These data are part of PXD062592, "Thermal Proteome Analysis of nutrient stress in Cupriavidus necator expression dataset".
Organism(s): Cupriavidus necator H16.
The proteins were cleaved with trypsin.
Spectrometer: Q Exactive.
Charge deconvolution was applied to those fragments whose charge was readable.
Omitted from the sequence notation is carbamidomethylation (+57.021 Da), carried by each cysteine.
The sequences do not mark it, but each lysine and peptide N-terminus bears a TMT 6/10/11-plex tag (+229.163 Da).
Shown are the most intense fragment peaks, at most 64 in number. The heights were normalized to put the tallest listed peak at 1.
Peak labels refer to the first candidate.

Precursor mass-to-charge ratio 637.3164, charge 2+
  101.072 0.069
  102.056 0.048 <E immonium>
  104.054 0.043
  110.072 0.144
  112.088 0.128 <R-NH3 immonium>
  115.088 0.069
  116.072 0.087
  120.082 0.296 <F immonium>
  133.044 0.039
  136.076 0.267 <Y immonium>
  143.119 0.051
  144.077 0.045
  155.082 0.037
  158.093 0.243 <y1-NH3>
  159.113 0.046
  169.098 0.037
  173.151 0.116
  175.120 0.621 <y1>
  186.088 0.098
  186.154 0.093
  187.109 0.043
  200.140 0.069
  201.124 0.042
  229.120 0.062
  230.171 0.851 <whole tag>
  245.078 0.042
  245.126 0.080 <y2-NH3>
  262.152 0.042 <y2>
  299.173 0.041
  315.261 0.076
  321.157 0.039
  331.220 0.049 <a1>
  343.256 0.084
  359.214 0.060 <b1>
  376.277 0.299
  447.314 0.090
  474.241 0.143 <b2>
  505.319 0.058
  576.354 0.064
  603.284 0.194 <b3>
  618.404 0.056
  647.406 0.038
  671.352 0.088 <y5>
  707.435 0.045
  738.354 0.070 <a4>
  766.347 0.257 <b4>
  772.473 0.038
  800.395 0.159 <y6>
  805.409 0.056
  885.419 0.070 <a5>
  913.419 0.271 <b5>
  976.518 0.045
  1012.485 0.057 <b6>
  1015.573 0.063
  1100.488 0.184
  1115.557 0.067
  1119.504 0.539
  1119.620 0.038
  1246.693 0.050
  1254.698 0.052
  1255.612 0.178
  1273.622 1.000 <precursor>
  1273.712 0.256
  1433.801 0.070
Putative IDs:
1. EDEYFVSR - 99%
Mods: only the fixed ones
Bond coverage: 7 of 7
Protein: Citrate synthase (cisY, Q0K8G2)
Residues: 354-361
Protein's organism: Cupriavidus necator
Measured neutral mass: 1272.618 Da
Specificity: one end was not made by the enzyme
Residues whose order the peaks leave open: none